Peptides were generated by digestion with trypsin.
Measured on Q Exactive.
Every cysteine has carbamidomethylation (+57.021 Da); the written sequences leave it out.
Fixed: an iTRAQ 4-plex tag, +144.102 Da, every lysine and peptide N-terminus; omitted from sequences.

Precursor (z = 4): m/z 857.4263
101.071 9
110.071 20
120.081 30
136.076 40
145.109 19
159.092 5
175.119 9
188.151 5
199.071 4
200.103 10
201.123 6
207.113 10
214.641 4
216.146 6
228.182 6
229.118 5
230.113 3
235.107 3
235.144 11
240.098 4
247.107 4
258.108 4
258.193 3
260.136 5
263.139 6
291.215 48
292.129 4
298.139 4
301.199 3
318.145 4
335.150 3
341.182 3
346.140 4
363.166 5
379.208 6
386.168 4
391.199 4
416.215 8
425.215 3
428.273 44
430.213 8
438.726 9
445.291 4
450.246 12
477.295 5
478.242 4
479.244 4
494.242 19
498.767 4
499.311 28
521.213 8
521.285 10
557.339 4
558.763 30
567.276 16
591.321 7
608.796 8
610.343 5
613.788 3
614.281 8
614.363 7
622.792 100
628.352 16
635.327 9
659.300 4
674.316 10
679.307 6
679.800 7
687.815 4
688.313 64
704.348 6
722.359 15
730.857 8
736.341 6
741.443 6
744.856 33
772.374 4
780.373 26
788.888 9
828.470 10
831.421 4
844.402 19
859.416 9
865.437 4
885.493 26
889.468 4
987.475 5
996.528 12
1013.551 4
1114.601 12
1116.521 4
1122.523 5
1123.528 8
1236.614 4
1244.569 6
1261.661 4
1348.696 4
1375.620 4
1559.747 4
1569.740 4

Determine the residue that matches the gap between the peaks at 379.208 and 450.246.
Here the gap is 71.038, a match for alanine (A) with its residue mass of 71.037.

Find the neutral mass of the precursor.
Multiplying (m/z − 1.00728) by 4 gives a neutral mass of 3425.676 Da.

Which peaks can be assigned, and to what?
291.215,y(1)
428.273,y(2)
214.641,y(2) 2+
499.311,y(3)
628.352,y(4)
741.443,y(5)
828.470,y(6)
885.493,y(7)
1013.551,y(8)
1114.601,y(9)
1261.661,y(10)
1348.696,y(11)
216.146,b(1)
379.208,b(2)
450.246,b(3)
521.285,b(4)
635.327,b(5)
722.359,b(6)
859.416,b(7)
430.213,b(7) 2+
987.475,b(8)
494.242,b(8) 2+
1116.521,b(9)
558.763,b(9) 2+
1244.569,b(10)
622.792,b(10) 2+
1375.620,b(11)
688.313,b(11) 2+
744.856,b(12) 2+
1559.747,b(13)
780.373,b(13) 2+
844.402,b(14) 2+
610.343,y(4)-H2O
996.528,y(8)-NH3
498.767,y(8)-NH3 2+
730.857,y(12)-NH3 2+
704.348,b(6)-H2O
613.788,b(10)-H2O 2+
614.281,b(10)-NH3 2+
679.307,b(11)-H2O 2+
679.800,b(11)-NH3 2+
736.341,b(12)-NH3 2+
188.151,a(1)
831.421,a(7)
200.103,int(AQ)
201.123,int(SI)
207.113,int(YA-CO)
229.118,int(VE)
230.113,int(TQ)
235.107,int(YA)
235.144,int(YV-CO)
240.098,int(QE-H2O)
258.108,int(QE)
263.139,int(YV)
292.129,int(QY)
363.166,int(AQY)
386.168,int(QEQ)
391.199,int(QYV)
101.071,immonium Q
110.071,immonium H
120.081,immonium F
136.076,immonium Y
145.109,intact tag

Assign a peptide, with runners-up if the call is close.
AYAANSHQEQMLAQYVESFTQGSIEAHK, strong

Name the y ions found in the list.
y1, y2, y3, y4, y5, y6, y7, y8, y9, y10 and y11.

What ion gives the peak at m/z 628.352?
The peak at m/z 628.352 is the ion y(4), which here means the last 4 residues (EAHK), charge 1+.

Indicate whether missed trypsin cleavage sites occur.
No missed sites.

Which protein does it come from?
Dipeptidyl peptidase 3 (Dpp3, Q99KK7), residues 267 to 294 (other genes whose proteins hold it: 1).